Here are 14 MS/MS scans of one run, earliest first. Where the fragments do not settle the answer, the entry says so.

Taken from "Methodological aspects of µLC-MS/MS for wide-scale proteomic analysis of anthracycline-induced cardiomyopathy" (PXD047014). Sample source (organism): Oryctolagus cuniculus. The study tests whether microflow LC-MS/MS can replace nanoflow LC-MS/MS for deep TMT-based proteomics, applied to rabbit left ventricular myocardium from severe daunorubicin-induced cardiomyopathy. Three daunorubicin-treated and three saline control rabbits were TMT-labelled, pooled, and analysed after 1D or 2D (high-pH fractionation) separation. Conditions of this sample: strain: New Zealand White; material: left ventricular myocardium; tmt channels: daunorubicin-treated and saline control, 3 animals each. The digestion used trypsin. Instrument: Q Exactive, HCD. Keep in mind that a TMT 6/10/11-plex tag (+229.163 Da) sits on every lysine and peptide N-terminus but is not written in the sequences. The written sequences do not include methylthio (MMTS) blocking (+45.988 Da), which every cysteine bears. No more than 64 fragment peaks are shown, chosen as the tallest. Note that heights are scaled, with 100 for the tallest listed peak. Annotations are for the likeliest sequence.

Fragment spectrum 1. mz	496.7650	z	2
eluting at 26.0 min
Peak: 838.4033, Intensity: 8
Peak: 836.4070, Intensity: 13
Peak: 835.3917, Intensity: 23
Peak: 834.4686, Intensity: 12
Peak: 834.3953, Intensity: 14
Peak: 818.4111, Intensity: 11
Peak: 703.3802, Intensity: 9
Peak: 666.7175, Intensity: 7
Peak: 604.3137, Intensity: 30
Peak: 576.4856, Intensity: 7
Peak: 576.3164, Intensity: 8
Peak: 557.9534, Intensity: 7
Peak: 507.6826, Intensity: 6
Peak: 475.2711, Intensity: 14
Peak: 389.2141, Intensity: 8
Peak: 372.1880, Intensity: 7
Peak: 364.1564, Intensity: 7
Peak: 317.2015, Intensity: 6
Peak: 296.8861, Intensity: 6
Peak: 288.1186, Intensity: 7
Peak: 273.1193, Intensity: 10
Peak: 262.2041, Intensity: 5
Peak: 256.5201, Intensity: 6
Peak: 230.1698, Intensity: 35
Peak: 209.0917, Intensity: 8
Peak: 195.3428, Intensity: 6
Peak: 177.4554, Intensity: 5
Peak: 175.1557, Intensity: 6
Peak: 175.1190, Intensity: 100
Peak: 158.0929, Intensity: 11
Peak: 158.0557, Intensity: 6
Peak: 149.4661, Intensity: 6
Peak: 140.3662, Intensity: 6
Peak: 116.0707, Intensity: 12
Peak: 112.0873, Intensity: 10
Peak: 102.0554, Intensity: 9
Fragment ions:
y(1): 175.1190
tag ion: 230.1698
b(4): 604.3137
b(3): 475.2711
b(6): 818.4111
y(1)-NH3: 158.0929
y(2)-NH3: 273.1193
R-NH3 immonium: 112.0873
E immonium: 102.0554
b(5): 703.3802
a(4): 576.3164
y(3): 389.2141
y(3)-NH3: 372.1880
Possible identities: {"ASSEVDR": 0.35}

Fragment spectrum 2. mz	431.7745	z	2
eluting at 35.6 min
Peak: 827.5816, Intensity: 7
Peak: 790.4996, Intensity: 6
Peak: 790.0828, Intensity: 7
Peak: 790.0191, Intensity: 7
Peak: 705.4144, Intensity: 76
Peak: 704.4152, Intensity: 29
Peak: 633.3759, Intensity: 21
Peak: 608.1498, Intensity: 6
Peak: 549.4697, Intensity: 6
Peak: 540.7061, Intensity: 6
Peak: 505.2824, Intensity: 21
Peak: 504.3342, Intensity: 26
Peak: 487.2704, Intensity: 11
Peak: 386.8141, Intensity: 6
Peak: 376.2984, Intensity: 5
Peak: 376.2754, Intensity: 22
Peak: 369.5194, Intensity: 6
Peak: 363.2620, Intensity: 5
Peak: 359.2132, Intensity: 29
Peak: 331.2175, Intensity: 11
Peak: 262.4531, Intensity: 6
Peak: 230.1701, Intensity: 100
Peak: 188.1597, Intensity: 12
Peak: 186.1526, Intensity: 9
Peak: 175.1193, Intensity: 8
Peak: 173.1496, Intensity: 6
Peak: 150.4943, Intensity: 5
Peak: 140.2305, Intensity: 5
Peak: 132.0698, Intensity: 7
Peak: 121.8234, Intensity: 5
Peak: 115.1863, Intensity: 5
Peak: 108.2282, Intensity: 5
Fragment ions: no assignments
Possible identities: unknown

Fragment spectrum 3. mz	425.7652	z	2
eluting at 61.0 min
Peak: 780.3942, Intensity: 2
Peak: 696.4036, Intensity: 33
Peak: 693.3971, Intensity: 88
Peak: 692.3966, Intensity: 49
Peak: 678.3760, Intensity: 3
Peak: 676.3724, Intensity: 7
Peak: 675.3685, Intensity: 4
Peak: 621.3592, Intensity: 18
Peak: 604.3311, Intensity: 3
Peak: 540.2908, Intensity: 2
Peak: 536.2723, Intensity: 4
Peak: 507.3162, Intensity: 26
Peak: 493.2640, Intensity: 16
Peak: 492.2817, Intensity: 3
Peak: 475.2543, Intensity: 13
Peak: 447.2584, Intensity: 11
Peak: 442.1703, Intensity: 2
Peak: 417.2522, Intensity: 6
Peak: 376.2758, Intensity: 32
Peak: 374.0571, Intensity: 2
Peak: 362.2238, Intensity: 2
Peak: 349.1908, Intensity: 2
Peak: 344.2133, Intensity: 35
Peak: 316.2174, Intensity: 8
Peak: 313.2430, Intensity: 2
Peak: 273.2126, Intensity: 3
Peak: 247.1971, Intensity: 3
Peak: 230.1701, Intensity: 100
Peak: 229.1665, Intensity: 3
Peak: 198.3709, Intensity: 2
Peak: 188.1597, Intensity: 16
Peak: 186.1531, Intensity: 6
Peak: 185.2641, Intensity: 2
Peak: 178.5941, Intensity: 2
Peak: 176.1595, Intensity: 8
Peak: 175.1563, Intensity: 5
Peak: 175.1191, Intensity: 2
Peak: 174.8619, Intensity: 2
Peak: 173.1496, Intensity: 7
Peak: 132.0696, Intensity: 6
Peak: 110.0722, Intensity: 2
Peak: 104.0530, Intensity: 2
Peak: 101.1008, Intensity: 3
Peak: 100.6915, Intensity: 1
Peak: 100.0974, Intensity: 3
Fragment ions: no assignments
Possible identities: unidentified

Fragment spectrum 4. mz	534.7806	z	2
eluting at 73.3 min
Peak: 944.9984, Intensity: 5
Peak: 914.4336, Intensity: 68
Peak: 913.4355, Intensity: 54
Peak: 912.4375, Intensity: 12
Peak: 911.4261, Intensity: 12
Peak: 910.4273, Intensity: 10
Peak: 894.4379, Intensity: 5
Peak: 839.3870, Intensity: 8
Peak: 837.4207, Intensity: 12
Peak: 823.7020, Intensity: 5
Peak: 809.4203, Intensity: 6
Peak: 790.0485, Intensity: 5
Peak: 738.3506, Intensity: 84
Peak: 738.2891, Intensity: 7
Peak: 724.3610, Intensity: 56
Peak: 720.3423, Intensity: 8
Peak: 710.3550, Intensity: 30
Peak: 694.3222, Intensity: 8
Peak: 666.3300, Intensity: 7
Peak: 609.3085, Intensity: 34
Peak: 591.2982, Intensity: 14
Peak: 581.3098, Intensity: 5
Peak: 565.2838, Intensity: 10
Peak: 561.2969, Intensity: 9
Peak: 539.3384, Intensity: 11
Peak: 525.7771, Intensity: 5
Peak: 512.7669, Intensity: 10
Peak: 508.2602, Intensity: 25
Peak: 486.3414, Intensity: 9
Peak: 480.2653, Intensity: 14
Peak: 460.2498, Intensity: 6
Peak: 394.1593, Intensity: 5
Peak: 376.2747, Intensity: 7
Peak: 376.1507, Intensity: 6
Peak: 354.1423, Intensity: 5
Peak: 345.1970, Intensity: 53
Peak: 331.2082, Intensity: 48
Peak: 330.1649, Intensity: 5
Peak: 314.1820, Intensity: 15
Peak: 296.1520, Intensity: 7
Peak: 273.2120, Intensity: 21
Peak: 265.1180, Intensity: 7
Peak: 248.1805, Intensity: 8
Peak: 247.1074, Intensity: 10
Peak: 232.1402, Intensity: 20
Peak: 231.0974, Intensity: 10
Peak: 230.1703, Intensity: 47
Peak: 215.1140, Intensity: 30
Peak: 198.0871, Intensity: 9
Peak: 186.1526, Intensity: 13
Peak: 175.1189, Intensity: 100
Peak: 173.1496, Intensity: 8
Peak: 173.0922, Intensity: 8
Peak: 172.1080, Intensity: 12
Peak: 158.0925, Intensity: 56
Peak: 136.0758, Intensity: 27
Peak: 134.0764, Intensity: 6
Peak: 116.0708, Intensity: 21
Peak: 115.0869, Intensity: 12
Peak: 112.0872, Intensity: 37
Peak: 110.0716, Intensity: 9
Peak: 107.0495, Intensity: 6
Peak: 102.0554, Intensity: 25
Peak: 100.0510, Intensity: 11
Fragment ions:
y(1): 175.1189
b(4): 738.3506
y(6): 724.3610
y(1)-NH3: 158.0925
b(1): 345.1970
y(3): 331.2082
tag ion: 230.1703
R-NH3 immonium: 112.0872
b(3): 609.3085
y(2)-NH3: 215.1140
a(4): 710.3550
Y immonium: 136.0758
b(2): 508.2602
E immonium: 102.0554
y(2): 232.1402
y(3)-NH3: 314.1820
b(3)-H2O: 591.2982
a(2): 480.2653
b(5): 837.4207
internal-TE: 231.0974
internal-YT-H2O: 247.1074
y(5): 561.2969
b(4)-H2O: 720.3423
internal-YT: 265.1180
internal-YTE-H2O: 376.1507
y(4): 460.2498
a(5): 809.4203
a(3): 581.3098
b(6): 894.4379
internal-YTE: 394.1593
parent-H2O^2: 525.7771
internal-TEV: 330.1649
Possible identities: {"DYTEVGR": 0.95}
Modified residues: only the fixed ones | Calculated monoisotopic mass: 1067.5450 Da | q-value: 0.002

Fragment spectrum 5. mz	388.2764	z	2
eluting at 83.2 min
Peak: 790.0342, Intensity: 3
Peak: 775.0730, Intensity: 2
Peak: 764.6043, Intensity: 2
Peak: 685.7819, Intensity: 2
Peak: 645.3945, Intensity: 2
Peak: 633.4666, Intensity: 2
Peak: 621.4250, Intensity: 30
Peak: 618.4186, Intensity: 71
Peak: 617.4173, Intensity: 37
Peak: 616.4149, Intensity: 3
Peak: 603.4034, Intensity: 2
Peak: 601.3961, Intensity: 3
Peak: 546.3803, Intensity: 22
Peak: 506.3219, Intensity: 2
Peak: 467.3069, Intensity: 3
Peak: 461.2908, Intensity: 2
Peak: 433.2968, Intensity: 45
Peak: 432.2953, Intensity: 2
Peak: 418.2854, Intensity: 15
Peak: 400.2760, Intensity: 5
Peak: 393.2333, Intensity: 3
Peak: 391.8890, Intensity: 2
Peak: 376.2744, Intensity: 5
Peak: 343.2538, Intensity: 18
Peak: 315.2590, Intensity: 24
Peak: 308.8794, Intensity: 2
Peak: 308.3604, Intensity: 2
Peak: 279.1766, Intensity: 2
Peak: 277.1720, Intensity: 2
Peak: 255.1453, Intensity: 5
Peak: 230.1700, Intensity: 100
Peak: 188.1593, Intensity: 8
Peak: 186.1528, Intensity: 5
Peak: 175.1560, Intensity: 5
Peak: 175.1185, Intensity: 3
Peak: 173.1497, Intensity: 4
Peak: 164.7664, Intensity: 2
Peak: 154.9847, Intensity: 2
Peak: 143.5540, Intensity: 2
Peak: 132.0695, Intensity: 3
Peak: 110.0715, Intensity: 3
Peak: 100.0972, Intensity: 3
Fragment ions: no assignments
Possible identities: none found

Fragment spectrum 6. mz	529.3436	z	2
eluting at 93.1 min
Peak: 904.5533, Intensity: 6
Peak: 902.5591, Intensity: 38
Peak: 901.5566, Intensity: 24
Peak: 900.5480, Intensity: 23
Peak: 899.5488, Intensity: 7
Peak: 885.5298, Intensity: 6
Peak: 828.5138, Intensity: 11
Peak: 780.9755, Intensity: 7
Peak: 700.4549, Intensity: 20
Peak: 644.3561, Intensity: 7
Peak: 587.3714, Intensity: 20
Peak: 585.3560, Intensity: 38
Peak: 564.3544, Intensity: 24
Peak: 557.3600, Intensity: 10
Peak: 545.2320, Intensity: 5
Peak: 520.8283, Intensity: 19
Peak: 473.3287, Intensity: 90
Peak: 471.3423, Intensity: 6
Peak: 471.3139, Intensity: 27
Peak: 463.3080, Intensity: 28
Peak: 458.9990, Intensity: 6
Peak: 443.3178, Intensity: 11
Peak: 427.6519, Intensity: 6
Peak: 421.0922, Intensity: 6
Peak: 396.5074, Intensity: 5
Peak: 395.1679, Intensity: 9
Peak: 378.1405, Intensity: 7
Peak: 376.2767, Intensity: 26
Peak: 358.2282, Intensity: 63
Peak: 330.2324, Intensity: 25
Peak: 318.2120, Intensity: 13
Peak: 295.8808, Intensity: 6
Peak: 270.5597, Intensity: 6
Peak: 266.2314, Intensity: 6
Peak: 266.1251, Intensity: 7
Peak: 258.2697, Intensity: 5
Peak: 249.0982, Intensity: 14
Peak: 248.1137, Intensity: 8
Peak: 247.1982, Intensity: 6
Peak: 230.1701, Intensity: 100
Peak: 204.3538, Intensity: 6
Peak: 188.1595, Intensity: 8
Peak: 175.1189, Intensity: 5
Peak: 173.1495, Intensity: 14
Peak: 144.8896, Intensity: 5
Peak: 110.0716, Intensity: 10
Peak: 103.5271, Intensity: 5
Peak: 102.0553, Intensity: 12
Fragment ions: no assignments
Possible identities: no reliable match

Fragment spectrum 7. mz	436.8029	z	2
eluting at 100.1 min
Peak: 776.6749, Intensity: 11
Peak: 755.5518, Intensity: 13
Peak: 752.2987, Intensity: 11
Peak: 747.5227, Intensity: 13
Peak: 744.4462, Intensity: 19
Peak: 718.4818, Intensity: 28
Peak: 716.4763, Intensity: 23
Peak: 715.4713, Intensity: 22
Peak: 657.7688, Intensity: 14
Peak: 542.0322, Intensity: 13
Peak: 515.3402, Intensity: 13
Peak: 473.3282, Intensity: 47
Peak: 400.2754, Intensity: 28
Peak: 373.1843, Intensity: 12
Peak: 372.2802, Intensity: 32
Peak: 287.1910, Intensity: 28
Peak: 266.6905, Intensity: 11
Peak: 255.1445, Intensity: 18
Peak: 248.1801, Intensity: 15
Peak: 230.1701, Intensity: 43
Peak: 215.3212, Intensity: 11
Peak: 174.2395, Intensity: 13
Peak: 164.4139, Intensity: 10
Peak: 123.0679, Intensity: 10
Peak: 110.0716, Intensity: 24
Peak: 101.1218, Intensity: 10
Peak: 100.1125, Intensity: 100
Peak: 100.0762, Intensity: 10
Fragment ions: no assignments
Possible identities: no confident match

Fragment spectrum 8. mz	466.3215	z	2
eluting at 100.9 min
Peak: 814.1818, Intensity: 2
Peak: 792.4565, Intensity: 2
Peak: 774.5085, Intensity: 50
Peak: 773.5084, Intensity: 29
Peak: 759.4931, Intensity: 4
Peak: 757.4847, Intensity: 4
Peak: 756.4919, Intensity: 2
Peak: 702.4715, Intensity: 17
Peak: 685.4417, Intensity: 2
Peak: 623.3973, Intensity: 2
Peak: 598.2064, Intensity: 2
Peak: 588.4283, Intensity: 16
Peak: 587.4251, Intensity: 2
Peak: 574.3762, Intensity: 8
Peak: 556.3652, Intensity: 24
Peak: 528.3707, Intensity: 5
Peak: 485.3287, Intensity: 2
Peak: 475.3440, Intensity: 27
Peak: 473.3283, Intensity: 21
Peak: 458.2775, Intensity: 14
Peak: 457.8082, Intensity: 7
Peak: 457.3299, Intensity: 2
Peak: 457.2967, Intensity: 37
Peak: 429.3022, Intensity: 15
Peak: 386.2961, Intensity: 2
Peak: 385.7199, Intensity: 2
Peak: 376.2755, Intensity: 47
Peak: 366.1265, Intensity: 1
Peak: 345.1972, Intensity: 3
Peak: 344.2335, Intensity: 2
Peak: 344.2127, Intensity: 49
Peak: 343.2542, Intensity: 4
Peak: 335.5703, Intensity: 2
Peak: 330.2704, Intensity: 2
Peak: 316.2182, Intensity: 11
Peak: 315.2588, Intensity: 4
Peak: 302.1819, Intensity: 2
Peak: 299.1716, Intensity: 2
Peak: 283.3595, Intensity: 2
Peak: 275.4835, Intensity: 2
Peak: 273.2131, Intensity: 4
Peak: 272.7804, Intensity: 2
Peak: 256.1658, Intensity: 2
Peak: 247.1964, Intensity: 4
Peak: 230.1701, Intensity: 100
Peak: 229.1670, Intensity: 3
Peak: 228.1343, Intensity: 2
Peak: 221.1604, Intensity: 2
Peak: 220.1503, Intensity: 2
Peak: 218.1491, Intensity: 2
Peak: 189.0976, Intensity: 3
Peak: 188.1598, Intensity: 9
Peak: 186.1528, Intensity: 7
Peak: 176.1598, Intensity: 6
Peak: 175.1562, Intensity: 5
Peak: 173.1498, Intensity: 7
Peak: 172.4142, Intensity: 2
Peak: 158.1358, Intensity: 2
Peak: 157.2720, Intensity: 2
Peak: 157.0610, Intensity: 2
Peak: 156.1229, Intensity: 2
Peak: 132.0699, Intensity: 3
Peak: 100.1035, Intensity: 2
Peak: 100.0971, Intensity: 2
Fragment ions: no assignments
Possible identities: none found

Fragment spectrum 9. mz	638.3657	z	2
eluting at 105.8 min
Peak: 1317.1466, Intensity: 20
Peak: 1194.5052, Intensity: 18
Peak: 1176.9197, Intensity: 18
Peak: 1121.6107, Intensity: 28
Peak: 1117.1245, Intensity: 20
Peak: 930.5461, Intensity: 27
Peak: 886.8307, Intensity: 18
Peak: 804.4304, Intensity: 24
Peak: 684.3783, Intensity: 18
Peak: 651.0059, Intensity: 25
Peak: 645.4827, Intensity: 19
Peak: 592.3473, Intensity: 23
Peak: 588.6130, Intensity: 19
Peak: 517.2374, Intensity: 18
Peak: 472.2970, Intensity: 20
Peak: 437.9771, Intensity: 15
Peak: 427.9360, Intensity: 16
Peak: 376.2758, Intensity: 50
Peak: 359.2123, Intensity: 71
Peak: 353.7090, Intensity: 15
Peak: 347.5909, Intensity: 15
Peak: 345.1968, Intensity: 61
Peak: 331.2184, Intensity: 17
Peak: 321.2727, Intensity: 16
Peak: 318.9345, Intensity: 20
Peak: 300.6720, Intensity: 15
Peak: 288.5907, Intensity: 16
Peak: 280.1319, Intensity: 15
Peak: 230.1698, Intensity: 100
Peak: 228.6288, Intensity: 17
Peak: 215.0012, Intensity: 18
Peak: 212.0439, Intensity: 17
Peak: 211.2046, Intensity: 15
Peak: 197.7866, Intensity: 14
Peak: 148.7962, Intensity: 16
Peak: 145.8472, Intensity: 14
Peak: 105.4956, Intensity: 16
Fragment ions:
tag ion: 230.1698
b(1): 359.2123
y(1): 376.2758
y(5): 804.4304
y(3): 592.3473
b(2): 472.2970
b(4): 684.3783
a(1): 331.2184
Possible identities: {"ELPDSEK": 0.40}

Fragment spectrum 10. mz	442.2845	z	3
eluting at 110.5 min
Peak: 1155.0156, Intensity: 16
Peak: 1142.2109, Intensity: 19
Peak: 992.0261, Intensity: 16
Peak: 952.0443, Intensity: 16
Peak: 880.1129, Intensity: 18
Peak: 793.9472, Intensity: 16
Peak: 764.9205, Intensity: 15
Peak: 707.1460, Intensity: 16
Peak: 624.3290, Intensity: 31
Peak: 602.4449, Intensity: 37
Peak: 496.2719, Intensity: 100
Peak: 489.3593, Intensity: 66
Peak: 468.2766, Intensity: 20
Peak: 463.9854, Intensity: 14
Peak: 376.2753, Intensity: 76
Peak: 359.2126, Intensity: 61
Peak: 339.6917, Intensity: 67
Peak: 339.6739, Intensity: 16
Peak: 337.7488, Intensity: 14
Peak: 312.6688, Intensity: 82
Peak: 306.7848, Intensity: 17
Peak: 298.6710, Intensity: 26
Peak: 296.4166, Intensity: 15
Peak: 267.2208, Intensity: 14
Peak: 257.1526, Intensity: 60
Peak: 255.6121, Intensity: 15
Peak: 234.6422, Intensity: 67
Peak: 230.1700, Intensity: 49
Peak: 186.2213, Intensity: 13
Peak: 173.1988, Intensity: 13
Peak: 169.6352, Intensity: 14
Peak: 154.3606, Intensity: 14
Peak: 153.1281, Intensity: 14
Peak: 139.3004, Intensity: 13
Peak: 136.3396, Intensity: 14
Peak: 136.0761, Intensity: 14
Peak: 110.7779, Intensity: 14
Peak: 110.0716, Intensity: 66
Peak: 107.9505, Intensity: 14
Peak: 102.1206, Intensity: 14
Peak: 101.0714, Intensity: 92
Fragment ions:
b(2): 496.2719
Q immonium: 101.0714
b(3)^2: 312.6688
y(1): 376.2753
H immonium: 110.0716
y(2): 489.3593
b(1): 359.2126
tag ion: 230.1700
y(3): 602.4449
b(3): 624.3290
a(2): 468.2766
Possible identities: {"EHQVLIK": 0.85}
Modified residues: only the fixed ones | Calculated monoisotopic mass: 1323.8280 Da | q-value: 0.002

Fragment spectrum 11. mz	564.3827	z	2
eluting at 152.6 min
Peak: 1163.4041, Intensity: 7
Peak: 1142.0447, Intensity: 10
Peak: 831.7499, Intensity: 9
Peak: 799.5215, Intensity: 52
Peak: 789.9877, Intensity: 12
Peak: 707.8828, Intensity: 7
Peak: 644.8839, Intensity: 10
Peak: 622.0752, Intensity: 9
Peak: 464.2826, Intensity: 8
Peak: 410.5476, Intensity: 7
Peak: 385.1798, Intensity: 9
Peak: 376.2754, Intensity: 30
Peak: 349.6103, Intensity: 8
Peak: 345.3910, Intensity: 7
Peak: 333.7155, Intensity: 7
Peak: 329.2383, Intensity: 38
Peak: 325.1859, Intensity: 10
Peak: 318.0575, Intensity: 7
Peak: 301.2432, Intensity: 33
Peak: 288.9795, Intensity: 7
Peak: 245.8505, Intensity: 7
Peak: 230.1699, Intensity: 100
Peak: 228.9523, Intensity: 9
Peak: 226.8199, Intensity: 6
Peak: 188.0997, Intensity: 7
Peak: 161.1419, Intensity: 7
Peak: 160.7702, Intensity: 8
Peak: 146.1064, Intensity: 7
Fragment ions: no assignments
Possible identities: not identified

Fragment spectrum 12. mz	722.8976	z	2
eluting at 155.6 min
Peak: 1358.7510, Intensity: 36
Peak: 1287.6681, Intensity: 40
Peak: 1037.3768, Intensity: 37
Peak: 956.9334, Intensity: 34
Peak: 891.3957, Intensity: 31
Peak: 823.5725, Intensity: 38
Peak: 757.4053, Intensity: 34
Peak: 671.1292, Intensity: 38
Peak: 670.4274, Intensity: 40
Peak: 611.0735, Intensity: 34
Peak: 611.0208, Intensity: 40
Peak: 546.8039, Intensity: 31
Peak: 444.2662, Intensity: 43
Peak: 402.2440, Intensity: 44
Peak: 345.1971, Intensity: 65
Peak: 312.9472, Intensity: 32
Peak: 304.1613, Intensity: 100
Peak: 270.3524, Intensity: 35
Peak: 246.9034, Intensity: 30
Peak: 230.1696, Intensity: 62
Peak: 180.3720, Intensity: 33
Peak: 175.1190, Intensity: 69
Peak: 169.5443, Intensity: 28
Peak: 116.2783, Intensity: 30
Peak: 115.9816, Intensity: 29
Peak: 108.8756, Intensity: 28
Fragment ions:
y(2): 304.1613
y(1): 175.1190
b(1): 345.1971
tag ion: 230.1696
b(2): 444.2662
b(4): 670.4274
Possible identities: {"DVLLQVEDER": 0.80}

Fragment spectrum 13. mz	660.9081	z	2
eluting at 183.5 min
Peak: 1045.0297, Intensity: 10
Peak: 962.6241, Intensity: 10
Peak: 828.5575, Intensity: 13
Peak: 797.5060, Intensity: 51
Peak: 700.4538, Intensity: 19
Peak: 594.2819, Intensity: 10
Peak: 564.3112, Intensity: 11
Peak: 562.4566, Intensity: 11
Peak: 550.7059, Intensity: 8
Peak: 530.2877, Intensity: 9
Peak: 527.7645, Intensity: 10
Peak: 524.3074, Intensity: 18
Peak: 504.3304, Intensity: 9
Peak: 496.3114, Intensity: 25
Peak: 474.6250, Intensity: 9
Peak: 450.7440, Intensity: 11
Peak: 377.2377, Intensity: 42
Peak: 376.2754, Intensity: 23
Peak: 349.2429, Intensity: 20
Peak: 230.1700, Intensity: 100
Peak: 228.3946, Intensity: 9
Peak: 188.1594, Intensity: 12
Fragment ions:
tag ion: 230.1700
y(5): 797.5060
b(1): 377.2377
a(2): 496.3114
y(1): 376.2754
a(1): 349.2429
y(4): 700.4538
b(2): 524.3074
y(2): 504.3304
Possible identities: {"FFPPVQK": 0.90}
Modified residues: only the fixed ones | Calculated monoisotopic mass: 1319.8007 Da | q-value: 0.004

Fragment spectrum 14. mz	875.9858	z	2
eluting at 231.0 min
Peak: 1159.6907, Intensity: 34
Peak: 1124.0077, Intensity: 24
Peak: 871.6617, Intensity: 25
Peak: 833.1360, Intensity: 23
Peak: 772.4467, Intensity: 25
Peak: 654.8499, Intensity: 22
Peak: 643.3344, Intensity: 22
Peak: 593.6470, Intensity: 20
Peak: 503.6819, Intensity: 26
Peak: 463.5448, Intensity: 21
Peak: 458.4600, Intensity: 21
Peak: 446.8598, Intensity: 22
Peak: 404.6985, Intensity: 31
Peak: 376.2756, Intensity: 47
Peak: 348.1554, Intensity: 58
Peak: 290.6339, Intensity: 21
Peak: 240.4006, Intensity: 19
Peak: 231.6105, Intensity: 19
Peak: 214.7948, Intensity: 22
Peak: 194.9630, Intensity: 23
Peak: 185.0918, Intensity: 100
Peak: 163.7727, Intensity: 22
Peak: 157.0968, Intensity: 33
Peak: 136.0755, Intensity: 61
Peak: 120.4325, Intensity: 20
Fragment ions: no assignments
Possible identities: no peptide assigned